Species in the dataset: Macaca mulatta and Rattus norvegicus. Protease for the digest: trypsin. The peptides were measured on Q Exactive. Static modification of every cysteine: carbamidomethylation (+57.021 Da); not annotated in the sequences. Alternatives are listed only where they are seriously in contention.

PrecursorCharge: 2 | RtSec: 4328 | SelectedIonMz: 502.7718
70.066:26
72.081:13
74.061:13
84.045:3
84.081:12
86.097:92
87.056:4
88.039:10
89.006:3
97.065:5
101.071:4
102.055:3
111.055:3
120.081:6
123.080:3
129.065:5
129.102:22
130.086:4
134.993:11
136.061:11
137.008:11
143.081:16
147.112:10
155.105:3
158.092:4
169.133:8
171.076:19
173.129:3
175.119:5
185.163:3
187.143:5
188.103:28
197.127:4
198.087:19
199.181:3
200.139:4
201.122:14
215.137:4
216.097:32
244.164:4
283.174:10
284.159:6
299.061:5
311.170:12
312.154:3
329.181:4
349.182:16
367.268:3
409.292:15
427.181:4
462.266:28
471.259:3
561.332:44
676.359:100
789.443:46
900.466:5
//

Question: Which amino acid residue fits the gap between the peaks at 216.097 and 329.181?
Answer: The residue mass of leucine or isoleucine (L/I) is 113.084, which matches the gap of 113.084.

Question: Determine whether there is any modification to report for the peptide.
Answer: No, there is none to report.

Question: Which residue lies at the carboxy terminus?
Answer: Arginine [R].

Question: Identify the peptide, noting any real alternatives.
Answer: NTIDVLSSR (confident)

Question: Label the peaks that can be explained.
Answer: immonium V = 72.081, immonium T = 74.061, immonium L/I = 86.097, a1 = 87.056, immonium D = 88.039, y1-NH3 = 158.092, internal LS-CO = 173.129, y1 = 175.119, internal TI-CO = 187.143, a2 = 188.103, internal TI-H2O = 197.127, b2-H2O = 198.087, internal LS = 201.122, internal TI = 215.137, b2 = 216.097, b3-H2O = 311.170, b3-NH3 = 312.154, b3 = 329.181, y3 = 349.182, b4-NH3 = 427.181, y4 = 462.266, y5 = 561.332, y6 = 676.359, y7 = 789.443

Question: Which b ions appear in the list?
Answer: b2 and b3.